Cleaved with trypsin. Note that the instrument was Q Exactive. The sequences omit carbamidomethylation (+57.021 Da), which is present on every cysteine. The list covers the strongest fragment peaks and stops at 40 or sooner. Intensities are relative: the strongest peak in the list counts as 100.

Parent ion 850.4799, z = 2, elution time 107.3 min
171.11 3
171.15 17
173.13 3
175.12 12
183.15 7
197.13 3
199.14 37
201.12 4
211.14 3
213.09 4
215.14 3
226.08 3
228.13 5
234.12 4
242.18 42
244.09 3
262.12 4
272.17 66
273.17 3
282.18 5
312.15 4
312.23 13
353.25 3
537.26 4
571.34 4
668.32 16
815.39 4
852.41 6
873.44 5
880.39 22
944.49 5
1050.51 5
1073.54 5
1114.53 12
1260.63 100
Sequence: VVLKPLAVPDMQFSR (confidence 0.99)
Monoisotopic mass: 1698.9491 Da
Precursor error: -2.3 ppm
Bond coverage: 7 of 14
Precursor neutral mass: 1698.945 Da
Stretches of unproven order: P5-L6, A7-V8, P9-D10, M11-S14
Peaks accounted for:
171.11 3 internal AV
171.15 17 a2
173.13 3 ?
175.12 12 y1
183.15 7 internal PL-CO
197.13 3 internal VP
199.14 37 b2
201.12 4 ?
211.14 3 internal PL
213.09 4 internal PD
215.14 3 ?
226.08 3 ?
228.13 5 ?
234.12 4 ?
242.18 42 internal LK
244.09 3 ?
262.12 4 ?
272.17 66 ?
273.17 3 ?
282.18 5 internal PLA
312.15 4 internal VPD
312.23 13 b3
353.25 3 ?
537.26 4 ?
571.34 4 ?
668.32 16 y5
815.39 4 ?
852.41 6 ?
873.44 5 ?
880.39 22 y7
944.49 5 ?
1050.51 5 y9
1073.54 5 ?
1114.53 12 ?
1260.63 100 y11